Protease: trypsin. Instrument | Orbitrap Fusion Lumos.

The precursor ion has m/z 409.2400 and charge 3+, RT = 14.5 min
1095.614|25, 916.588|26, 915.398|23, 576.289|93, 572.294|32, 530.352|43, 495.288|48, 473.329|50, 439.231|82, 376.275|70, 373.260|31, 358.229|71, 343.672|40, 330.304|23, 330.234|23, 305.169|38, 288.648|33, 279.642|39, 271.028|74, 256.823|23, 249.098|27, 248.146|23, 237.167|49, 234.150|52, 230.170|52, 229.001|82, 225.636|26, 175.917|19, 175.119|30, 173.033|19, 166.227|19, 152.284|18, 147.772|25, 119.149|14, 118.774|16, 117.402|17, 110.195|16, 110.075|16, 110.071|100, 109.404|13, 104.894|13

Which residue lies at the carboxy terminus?
The residue is lysine (K).

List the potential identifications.
(+229.16)-QHNSGPK(+229.16), 0.99

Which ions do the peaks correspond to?
immonium H = 110.071 | whole tag = 230.170 | y2++ = 237.167 | b2++ = 248.146 | b3++ = 305.169 | a1+ = 330.234 | b1+ = 358.229 | y1+ = 376.275 | y2+ = 473.329 | b2+ = 495.288 | y3+ = 530.352

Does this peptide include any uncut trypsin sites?
The peptide contains none.

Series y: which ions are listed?
y1, y2 and y3.